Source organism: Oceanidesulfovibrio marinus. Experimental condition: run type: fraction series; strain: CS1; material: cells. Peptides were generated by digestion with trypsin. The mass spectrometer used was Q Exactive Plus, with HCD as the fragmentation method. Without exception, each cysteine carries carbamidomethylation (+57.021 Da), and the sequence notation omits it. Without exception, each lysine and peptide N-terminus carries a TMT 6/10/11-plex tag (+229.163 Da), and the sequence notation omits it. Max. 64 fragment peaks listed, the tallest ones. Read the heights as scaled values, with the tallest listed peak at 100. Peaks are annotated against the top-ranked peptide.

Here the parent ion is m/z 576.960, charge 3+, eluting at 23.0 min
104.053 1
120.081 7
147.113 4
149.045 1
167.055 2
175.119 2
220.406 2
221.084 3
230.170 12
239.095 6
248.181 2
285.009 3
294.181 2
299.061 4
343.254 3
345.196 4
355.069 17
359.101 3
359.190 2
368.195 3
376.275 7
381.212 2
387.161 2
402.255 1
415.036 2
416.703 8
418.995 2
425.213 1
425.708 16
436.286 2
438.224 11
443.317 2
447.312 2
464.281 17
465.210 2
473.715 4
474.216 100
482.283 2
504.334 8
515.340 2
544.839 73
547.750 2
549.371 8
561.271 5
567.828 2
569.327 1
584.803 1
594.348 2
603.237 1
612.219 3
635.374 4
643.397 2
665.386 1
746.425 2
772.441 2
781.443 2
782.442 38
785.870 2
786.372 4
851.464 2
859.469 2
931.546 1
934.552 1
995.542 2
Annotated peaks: 104.053: imm(M); 120.081: imm(F); 230.170: intact tag; 345.196: b1; 359.190: b4++; 376.275: y1; 387.161: int. DRD; 416.703: b5++; 447.312: y2; 465.210: b6-H2O++; 474.216: b6++; 504.334: y3; 547.750: b7++; 561.271: b3; 584.803: y8++; 635.374: y4; 782.442: y5
Ranking:
1) DTDRDN(+0.98)FMGAK (firm)
Explained intensity: 47% | Backbone bonds with an ion: 9 of 10 | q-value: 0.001 | Protein match: ATP-dependent Clp protease proteolytic subunit (clpP, A0A6P1ZFE2) | Position in protein: 170-180 | Species: Oceanidesulfovibrio marinus | Precursor neutral mass: 1727.858 Da | Order taken from the database: T2-D3